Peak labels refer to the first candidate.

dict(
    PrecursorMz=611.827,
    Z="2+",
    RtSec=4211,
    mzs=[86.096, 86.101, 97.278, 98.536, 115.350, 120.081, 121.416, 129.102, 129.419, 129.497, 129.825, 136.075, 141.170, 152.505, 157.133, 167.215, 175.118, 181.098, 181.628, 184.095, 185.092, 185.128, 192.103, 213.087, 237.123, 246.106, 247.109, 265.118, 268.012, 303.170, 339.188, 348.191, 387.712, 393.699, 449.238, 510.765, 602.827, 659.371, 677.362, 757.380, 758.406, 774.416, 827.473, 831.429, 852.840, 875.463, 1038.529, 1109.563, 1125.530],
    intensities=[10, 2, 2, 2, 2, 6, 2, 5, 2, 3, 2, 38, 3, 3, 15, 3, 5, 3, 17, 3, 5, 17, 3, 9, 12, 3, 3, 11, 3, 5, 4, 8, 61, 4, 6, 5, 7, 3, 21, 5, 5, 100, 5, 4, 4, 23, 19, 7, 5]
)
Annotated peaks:
175.12 y1 +R
677.36 y5
339.19 y5++
774.42 y6 +P
387.71 y6++
875.46 y7 +T
1038.53 y8 +Y
1109.56 y9 +A
185.13 b2 +LA
348.19 b3 +Y
449.24 b4 +T
757.38 y6-NH3
510.77 y8-H2O++
157.13 a2
602.83 parent-H2O++
237.12 internal YT-CO
247.11 internal YT-H2O
265.12 internal YT
86.10 Imm-L/I
136.08 Imm-Y
Best match: LAYTPPEYLR
Estimated confidence: 99%
Explained intensity: 76%
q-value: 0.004
Specificity: one end was not made by the enzyme
Order not shown by the fragments: P6-L9

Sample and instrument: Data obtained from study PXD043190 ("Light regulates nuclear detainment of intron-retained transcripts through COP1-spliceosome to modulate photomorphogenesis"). The sample was prepared from Arabidopsis thaliana. Experimental condition: genotype: DCS1 overexpression (YFP tag); treatment: immunoprecipitation bait DCS1 (YFP tag). The digestion used trypsin. Instrument = Orbitrap Fusion; fragmentation = HCD.